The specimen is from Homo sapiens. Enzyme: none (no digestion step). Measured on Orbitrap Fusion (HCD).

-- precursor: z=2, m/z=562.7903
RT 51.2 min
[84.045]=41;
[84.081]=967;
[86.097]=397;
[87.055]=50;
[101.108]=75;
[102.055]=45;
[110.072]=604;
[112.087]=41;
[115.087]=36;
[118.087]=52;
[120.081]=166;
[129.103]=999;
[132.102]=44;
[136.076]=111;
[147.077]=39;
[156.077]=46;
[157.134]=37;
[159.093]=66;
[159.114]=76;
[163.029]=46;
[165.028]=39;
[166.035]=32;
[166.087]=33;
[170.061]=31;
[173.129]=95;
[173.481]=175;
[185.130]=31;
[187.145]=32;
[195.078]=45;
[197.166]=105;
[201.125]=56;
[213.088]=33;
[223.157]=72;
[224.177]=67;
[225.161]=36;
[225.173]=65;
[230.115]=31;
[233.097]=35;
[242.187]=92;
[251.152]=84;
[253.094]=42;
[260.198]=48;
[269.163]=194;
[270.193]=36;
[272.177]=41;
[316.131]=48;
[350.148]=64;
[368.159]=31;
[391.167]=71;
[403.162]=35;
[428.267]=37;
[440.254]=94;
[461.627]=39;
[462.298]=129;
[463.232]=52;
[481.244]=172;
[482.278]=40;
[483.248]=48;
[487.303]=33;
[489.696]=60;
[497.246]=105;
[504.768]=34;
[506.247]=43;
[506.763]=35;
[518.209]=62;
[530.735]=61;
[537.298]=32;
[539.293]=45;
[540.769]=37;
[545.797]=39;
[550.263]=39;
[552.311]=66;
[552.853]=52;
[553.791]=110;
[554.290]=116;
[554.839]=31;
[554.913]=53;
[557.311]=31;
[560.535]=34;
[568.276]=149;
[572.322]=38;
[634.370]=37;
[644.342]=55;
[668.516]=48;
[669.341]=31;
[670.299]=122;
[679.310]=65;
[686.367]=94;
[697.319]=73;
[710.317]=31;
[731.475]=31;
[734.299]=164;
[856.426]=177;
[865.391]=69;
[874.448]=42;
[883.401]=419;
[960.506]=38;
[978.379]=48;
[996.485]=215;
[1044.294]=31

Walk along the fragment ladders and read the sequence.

For precursor m/z 562.7903 and charge 2+: neutral mass 1123.566 Da.

y series, reading in from the C-terminus, initial value water plus a proton (19.018):
y1 132.102: +113.084 = L/I
y2 269.163: +137.061 = H
y4 481.244: +212.081 = a gap that fits D + P (order open)
y5 568.276: +87.032 = S
y6 697.319: +129.043 = E
y7 883.401: +186.082 = W
y8 996.485: +113.084 = L/I
From the final y ion to the full peptide (MH+): 128.09 = K

b ions, from the N-terminus, starting at a proton (1.007):
b2 242.187: +241.180 = a gap that fits K + L/I (order open)
b3 428.267: +186.080 = W
b4 557.311: +129.044 = E
b5 644.342: +87.031 = S
b7 856.426: +212.084 = a gap that fits D + P (order open)
From the last b ion to the whole peptide (MH+, less water): 250.14 = a gap that fits H + L/I (order open)

That gives KLWES<212.084>HL; these steps do not settle the rest. Leu and Ile weigh the same, so both are written L.

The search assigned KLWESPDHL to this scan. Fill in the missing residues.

212.084 = PD (calculated 212.080)
The whole peptide comes to 1123.566 Da, against 1123.566 measured.

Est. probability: 99%
Peak identities:
ion	m/z
y1	132.10
y2	269.16
y4	481.24
y5	568.28
y6	697.32
y7	883.40
y8	996.49
b2	242.19
b3	428.27
b4	557.31
b5	644.34
b7	856.43
b8++	497.25
y2-H2O	251.15
y4-H2O	463.23
y5-H2O	550.26
y6-H2O	679.31
y7-H2O	865.39
b2-H2O	224.18
b2-NH3	225.16
a1	101.11
parent-H2O++	553.79
int. PDH	350.15
int. WES	403.16
Imm-E-H2O	84.05
Imm-K-NH3	84.08
Imm-L/I	86.10
Imm-E	102.06
Imm-H	110.07
Imm-W	159.09
parent-H2O++ iso1	554.29